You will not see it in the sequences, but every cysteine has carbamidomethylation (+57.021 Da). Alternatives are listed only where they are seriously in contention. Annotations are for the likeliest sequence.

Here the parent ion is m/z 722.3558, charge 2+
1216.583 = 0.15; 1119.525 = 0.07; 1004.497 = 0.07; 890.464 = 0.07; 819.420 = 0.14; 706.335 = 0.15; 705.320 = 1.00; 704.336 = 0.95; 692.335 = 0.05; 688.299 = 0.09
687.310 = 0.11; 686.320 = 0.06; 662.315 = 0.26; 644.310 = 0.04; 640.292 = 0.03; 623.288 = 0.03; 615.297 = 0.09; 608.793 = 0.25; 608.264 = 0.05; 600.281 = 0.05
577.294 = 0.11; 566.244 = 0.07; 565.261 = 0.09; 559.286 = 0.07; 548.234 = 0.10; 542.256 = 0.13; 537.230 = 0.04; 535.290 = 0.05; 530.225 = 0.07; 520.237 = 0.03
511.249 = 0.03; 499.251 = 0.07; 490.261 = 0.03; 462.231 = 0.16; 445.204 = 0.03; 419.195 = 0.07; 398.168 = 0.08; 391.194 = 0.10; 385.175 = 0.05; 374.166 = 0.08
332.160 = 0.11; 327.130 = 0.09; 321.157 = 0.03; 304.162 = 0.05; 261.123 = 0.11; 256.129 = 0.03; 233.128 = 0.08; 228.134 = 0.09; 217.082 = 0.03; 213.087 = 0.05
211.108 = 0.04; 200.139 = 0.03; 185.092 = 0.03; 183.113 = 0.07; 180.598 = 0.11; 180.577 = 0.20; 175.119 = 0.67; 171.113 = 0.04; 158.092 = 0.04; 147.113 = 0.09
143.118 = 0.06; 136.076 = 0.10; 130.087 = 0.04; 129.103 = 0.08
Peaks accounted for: 147.11 = y1; 490.26 = y4; 577.29 = y5; 706.34 = y6; 819.42 = y7; 890.46 = y8; 1004.50 = y9; 1119.53 = y10; 1216.58 = y11; 608.79 = y11²⁺; 228.13 = b2; 129.10 = y1-H2O; 130.09 = y1-NH3; 559.29 = y5-H2O; 600.28 = y11-NH3²⁺; 211.11 = b2-NH3; 537.23 = b5-NH3; 608.26 = b6-NH3; 200.14 = a2; 327.13 = NPD internal; 398.17 = PDNA internal; 511.25 = PDNAL internal; 640.29 = PDNALE internal
Proposed peptide: LNPDNALESTNQK (99%)
Modified residues: none; Formula: C59H98N18O24; Precursor mass error: -2.1 ppm; Bonds covered: 9 of 12; Protein: MazG family protein (PBR_1980, D8DWE8); Residues: 240-252; Species: Segatella baroniae; Residues the ladder does not order: L1-N2, T10-Q12

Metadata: Sample origin: Segatella baroniae B14. Recorded for this sample: strain: B14; material: cells; medium: M2-B. The proteins were cleaved with trypsin. The instrument was Q Exactive HF, and the fragmentation method was HCD.